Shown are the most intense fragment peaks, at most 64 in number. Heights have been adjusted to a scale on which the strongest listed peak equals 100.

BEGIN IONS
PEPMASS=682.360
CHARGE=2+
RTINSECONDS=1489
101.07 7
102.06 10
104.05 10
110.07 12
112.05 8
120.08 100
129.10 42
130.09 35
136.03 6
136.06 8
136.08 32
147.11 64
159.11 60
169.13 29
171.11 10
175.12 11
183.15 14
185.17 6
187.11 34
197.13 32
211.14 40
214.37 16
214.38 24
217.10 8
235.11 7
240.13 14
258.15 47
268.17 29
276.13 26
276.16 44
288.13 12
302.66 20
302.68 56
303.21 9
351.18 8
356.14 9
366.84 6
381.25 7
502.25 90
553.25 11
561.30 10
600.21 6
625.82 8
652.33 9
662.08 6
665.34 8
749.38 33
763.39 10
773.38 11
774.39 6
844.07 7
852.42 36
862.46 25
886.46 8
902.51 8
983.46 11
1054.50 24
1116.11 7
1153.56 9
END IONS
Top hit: IPVAMHNVPEEK
Probability: 0.99
Monoisotopic mass: 1362.6966 Da; Intensity explained: 47%; Bond coverage: 9 of 11; Observed mass: 1362.705 Da
Fragment matches: 502.25 -> y_4, 147.11 -> y_1, 258.15 -> y_2-H2O, 276.16 -> y_2, 129.10 -> y_1-H2O, 211.14 -> b_2, 852.42 -> y_7, 130.09 -> y_1-NH3, 268.17 -> internal PVA, 862.46 -> b_8, 1054.50 -> y_9, 183.15 -> a_2, 110.07 -> immonium H, 983.46 -> y_8, 104.05 -> immonium M, 763.39 -> b_7, 102.06 -> immonium E, 356.14 -> internal PEE, 1153.56 -> y_10, 625.82 -> y_11(2+), 351.18 -> internal HNV, 381.25 -> b_4

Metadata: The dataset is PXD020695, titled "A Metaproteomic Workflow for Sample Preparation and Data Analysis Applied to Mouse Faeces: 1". Sample conditions: organism: mouse gut metagenome; material: faeces. Digestion was done with trypsin. Data were collected with HCD fragmentation on Q Exactive HF.